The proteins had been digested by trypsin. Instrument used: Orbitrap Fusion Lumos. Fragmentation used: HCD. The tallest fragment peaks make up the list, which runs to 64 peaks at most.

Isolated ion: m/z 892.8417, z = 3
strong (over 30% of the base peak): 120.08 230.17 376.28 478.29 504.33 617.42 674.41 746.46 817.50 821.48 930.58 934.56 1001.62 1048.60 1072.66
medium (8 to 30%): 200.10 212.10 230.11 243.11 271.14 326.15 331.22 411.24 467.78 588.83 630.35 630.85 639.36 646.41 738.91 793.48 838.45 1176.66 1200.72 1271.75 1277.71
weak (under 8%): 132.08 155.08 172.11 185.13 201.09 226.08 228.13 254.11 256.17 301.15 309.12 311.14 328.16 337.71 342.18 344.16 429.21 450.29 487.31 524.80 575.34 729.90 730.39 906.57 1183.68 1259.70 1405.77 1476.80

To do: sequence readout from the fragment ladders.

With a charge of 3+, the precursor at m/z 892.8417 amounts to 2675.503 Da as a neutral molecule.

y series, reading in from the C-terminus, initial value water plus a proton (19.018):
y1 376.28: +357.26 = K(+229.16)
y2 504.33: +128.05 = Q
y3 617.42: +113.09 = L/I
y4 746.46: +129.04 = E
y5 817.50: +71.04 = A
y6 930.58: +113.08 = L/I
y7 1001.62: +71.04 = A
y8 1072.66: +71.04 = A
y9 1200.72: +128.06 = Q
y10 1271.75: +71.03 = A
End of the y ladder to MH+: 1404.76 = a stretch that the mass alone does not identify

b series, reading in from the N-terminus, initial value a proton (1.007):
b1 331.22: +330.21 = T with the terminal +229.16
b2 478.29: +147.07 = F
b3 575.34: +97.05 = P
b4 674.41: +99.07 = V
b5 821.48: +147.07 = F
b6 934.56: +113.08 = L/I
b7 1048.60: +114.04 = N
b8 1176.66: +128.06 = Q
b9 1277.71: +101.05 = T
b10 1405.77: +128.06 = Q
b11 1476.80: +71.03 = A

Answer: the peptide is [TMT6plex]-TFPVFINQTQAQAALAELQK[TMT6plex], with calculated mass 2675.505 Da. Caveat: nothing in these steps tells L from I.

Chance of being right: 99%
What each peak is: 120.08: Imm-F; 172.11: QA-CO internal; 185.13: AL internal; 200.10: QA internal; 201.09: AE internal; 212.10: QT-H2O internal; 228.13: IN internal; 230.11: QT internal; 230.17: tag ion; 243.11: NQ internal; 256.17: AAL internal; 271.14: AQA internal; 301.15: TQA internal; 326.15: NQT-H2O internal; 328.16: QAQ internal; 331.22: b1+; 342.18: AQAA internal; 344.16: NQT internal; 376.28: y1+; 429.21: QTQA internal; 450.29: a2+; 478.29: b2+; 487.31: y2-NH3+; 504.33: y2+; 575.34: b3+; 617.42: y3+; 646.41: a4+; 674.41: b4+; 746.46: y4+; 793.48: a5+; 817.50: y5+; 821.48: b5+; 906.57: a6+; 930.58: y6+; 934.56: b6+; 1001.62: y7+; 1048.60: b7+; 1072.66: y8+; 1176.66: b8+; 1183.68: y9-NH3+; 1200.72: y9+; 1259.70: b9-H2O+; 1271.75: y10+; 1277.71: b9+; 1405.77: b10+; 1476.80: b11+